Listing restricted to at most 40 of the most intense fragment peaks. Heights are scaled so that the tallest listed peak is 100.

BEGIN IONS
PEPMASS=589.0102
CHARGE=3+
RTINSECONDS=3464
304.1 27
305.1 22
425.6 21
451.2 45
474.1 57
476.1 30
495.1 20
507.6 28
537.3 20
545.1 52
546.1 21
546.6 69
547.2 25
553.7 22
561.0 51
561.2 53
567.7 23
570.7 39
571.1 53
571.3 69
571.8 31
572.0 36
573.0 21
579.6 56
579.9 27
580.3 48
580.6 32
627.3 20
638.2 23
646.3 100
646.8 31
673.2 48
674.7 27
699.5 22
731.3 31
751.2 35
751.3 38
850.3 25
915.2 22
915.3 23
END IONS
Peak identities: y2 at 304.1; b5 2+ at 425.6; y4 at 474.1; y8 2+ at 507.6; y5 at 545.1; y5 M+1 at 546.1; b6 2+ at 546.6; b3 at 638.2; b8 2+ at 646.3; y6 at 673.2; b9 2+ at 674.7; b10 2+ at 731.3; b4 at 751.3; b5 at 850.3; y7 at 915.3
Match: [+304.2071]-YIGIVK[+114.0317]QAGLER
Match confidence: fairly confident
Close rivals: none close
Mods: a TMTpro tag on the N-terminus and glutarylation on K6
Share of listed intensity explained: 41%
Backbone bonds with an ion: 8 of 11
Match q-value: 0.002
From protein: Heterogeneous nuclear ribonucleoprotein F (HNRNPF, P52597)
Residues: 219-230
Protein's organism: Homo sapiens
Measured neutral mass: 1764.009 Da
Order not fixed by the main ion series: Y1-G3, E11-R12

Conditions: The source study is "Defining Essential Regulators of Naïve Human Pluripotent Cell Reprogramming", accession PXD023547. Sample origin: Homo sapiens. Sample conditions: material: pluripotent stem cell chromatin; extract: anti-PCGF3+5 chromatin immunoprecipitation (RIME). Protease used: trypsin. Instrument = Orbitrap Fusion Lumos; fragmentation = CID. Fragment m/z values are accurate only to about 0.5.